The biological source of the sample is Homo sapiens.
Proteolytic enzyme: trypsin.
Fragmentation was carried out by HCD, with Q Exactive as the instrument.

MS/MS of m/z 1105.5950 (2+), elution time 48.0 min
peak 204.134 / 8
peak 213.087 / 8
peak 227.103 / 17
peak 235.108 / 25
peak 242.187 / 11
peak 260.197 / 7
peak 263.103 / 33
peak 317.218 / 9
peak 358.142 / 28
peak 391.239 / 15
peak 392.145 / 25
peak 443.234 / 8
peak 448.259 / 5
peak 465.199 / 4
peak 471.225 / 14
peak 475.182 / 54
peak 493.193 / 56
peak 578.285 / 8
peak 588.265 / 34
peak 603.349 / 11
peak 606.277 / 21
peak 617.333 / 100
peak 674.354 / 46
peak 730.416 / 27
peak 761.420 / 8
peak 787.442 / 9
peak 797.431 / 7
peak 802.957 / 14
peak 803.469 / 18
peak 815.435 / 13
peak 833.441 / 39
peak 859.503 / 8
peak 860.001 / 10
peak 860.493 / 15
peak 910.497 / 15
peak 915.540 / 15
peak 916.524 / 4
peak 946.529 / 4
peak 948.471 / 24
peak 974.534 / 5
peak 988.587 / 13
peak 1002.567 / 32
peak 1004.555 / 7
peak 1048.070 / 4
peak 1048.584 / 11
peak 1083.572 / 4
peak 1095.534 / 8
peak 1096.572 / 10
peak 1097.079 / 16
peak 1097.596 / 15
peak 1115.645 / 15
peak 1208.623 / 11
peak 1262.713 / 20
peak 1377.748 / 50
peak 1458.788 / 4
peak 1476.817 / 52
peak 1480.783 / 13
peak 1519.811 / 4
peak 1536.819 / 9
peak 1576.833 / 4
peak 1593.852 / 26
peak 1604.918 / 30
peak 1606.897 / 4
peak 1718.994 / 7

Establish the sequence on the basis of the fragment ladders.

The 2+ precursor at m/z 1105.5950 corresponds to a neutral mass of 2209.175 Da.

y series, read from the C-terminus, starting from water plus a proton (19.018):
y2 260.197: +241.179 = maybe K + L/I; order not shown
y3 391.239: +131.042 = M
y5 617.333: +226.094 = maybe E + P; order not shown
y6 730.416: +113.083 = L/I
y7 915.540: +185.124 = K(+57.02)
y8 1002.567: +87.027 = S
y9 1115.645: +113.078 = L/I
y10 1262.713: +147.068 = F
y11 1377.748: +115.035 = D
y12 1476.817: +99.069 = V
y13 1604.918: +128.101 = K
From the last y ion to the intact peptide (MH+): 605.26 = an unassigned stretch

With a proton (1.007) as the starting point, the b ladder from the N-terminus reads:
b2 263.103: +262.096 = maybe D + F, or M + M; order not shown
b3 392.145: +129.042 = E
b4 493.193: +101.048 = T
b5 606.277: +113.084 = L/I
b7 833.441: +227.164 = maybe K + V; order not shown
b8 948.471: +115.030 = D
b9 1095.534: +147.063 = F
b10 1208.623: +113.089 = L/I
b(n) 1480.783: +272.160 = an unassigned stretch
b(n) 1593.852: +113.069 = L/I

The steps fix [gap 262.096]ETLKVDFLSK(cam)L[gap 226.094]M[gap 241.179], where a mass stands for residues that they leave open. L = Leu or Ile.

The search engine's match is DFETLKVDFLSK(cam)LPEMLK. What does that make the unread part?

The gap of 262.096 is DF, calculated 262.095.
The gap of 226.094 is PE, calculated 226.095.
The gap of 241.179 is LK, calculated 241.179.
Total: 2209.170 Da calculated, 2209.175 Da from the precursor.

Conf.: 90%
Identified fragments: {"260.197": "y2", "391.239": "y3", "617.333": "y5", "730.416": "y6", "915.540": "y7", "1002.567": "y8", "1115.645": "y9", "1262.713": "y10", "1377.748": "y11", "1476.817": "y12", "1604.918": "y13", "802.957": "y13++", "859.503": "y14++", "974.534": "y16++", "1048.070": "y17++", "263.103": "b2", "392.145": "b3", "493.193": "b4", "606.277": "b5", "833.441": "b7", "948.471": "b8", "1095.534": "b9", "1208.623": "b10", "1480.783": "b12", "1593.852": "b13", "797.431": "b13++", "242.187": "y2-H2O", "1458.788": "y12-H2O", "475.182": "b4-H2O", "588.265": "b5-H2O", "815.435": "b7-H2O", "1576.833": "b13-NH3", "235.108": "a2", "465.199": "a4", "578.285": "a5", "1097.079": "parent-NH3++", "227.103": "int(PE)", "358.142": "int(PEM)", "471.225": "int(LPEM)", "860.001": "y14++ iso1"}